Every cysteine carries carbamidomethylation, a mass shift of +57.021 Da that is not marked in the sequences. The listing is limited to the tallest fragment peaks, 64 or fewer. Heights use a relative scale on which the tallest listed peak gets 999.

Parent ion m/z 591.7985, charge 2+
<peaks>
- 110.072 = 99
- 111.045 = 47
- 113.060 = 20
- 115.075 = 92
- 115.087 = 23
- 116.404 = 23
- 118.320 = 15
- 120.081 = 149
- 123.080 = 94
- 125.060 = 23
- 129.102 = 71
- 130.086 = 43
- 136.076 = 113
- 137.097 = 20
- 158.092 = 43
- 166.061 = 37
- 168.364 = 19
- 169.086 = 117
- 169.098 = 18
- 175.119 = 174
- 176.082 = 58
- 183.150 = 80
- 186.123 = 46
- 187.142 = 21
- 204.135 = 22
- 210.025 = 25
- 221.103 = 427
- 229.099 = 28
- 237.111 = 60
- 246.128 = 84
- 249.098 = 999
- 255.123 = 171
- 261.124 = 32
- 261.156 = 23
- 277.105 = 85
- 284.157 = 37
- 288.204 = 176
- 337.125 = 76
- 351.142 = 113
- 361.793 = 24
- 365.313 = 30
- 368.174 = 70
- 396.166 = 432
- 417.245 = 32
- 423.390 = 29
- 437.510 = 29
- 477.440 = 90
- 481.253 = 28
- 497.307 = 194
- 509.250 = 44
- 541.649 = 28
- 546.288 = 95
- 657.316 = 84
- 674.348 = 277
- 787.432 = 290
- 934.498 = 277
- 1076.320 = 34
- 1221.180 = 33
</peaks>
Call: (-17.03)-QHFLQEELR
Probability: 99%
PTMs: cyclisation to pyroglutamate on the N-terminus; Chemical formula: C53H79N15O16; Theoretical neutral mass: 1181.5829 Da; Share of listed intensity explained: 62%; Bond coverage: 7 of 8; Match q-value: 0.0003; Precursor neutral mass: 1181.582 Da
Annotated peaks:
m/z 110.072: immonium H
m/z 120.081: immonium F
m/z 158.092: y1-NH3
m/z 175.119: y1
m/z 221.103: a2
m/z 249.098: b2
m/z 288.204: y2
m/z 368.174: a3
m/z 396.166: b3
m/z 417.245: y3
m/z 481.253: a4
m/z 509.250: b4
m/z 546.288: y4
m/z 657.316: y5-NH3
m/z 674.348: y5
m/z 787.432: y6
m/z 934.498: y7

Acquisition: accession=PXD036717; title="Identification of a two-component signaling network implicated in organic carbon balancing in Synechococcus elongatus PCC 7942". The sample under study is from Synechococcus elongatus PCC 7942 = FACHB-805. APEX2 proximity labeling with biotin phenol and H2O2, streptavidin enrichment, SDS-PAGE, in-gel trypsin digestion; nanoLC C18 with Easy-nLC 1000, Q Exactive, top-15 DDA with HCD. Conditions of this sample: strain: PCC 7942; material: cells; genotype: sucrose export strain (CscB-SPS); extract: streptavidin-enriched biotinylated proteins; comparison: RpaA-APEX2 bait versus parent strain without fusion. Proteolysis: trypsin. MS instrument: Q Exactive. Fragments with a clear isotope pattern were recalculated as singly charged ions.